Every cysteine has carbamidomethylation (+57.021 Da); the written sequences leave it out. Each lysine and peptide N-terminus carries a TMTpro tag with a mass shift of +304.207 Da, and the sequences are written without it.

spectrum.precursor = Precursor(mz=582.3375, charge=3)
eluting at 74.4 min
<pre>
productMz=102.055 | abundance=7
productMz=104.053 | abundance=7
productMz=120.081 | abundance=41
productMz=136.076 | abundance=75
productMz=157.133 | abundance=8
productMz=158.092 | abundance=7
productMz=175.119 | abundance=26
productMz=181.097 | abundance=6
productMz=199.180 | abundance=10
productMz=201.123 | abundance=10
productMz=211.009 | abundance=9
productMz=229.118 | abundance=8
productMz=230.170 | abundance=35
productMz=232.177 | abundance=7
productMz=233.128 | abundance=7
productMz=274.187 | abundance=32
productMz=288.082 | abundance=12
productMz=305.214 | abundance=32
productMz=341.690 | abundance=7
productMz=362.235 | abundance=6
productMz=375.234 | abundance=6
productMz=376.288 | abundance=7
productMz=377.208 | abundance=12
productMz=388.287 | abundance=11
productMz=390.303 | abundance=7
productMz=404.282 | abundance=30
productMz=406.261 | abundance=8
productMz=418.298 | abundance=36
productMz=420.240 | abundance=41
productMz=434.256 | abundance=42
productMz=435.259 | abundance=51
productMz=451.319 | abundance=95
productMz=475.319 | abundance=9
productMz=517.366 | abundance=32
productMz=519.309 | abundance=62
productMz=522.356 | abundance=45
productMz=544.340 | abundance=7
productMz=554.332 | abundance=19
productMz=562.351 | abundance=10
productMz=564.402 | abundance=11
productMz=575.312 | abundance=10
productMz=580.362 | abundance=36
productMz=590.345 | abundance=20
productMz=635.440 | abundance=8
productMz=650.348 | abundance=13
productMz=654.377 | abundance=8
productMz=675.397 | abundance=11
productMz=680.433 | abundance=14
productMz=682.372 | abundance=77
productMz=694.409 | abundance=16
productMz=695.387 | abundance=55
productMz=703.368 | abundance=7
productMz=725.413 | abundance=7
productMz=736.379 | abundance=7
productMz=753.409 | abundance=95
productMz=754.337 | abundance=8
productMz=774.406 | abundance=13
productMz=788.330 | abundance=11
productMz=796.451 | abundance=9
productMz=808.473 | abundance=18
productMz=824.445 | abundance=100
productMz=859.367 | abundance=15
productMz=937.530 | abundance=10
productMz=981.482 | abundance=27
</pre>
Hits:
1. DVYAAIIDEK | very high
Theoretical neutral mass: 1743.9904 Da
Explained intensity: 51%
Bonds covered: 9 of 9
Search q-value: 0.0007
Labelled peaks:
451.32	y(1)
580.36	y(2)
695.39	y(3)
808.47	y(4)
420.24	b(1)
519.31	b(2)
682.37	b(3)
753.41	b(4)
824.45	b(5)
937.53	b(6)
562.35	y(2)-H2O
654.38	a(3)
725.41	a(4)
796.45	a(5)
201.12	internal ID-CO
229.12	internal ID
102.06	immonium E
136.08	immonium Y
305.21	cleaved tag

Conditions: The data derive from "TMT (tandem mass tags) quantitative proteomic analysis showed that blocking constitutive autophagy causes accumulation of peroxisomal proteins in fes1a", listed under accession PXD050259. The analysed material came from Arabidopsis thaliana. Recorded for this sample: material: seedlings; medium: MS solid medium. The enzyme used for digestion was trypsin. Instrument = Q Exactive HF; fragmentation = HCD.